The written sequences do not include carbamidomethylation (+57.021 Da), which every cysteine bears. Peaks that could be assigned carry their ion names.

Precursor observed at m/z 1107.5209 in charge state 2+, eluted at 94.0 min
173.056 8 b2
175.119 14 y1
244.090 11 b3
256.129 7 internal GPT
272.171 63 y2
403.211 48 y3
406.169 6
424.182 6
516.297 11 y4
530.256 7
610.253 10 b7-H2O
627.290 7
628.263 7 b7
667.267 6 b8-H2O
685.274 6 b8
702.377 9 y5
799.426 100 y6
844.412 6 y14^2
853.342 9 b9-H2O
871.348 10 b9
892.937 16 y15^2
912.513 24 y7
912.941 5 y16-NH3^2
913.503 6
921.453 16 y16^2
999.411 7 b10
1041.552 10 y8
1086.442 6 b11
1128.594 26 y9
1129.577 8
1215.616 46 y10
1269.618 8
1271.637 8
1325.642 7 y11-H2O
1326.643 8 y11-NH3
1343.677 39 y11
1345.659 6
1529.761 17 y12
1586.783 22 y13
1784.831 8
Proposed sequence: DGAEGPTGWQSSELPWLMPR
Probability: 99%
Lower-ranked matches: n/a
PTMs: none
Monoisotopic mass: 2213.0212 Da
Precursor error: +2.8 ppm
Bond coverage: 18 of 19
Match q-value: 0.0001

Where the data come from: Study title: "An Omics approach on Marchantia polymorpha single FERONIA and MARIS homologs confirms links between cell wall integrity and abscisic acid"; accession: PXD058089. The analysed material came from Marchantia polymorpha. Conditions of this sample: run type: fraction series; material: thallus with rhizoids; pooled conditions: Tak-1, Tak-2, Mpfer-1, Mpmri-1; extract: strong cation exchange fractionation; fraction: SCX fraction 5. Digestion: trypsin. Acquisition details: instrument Q Exactive Plus, fragmentation HCD.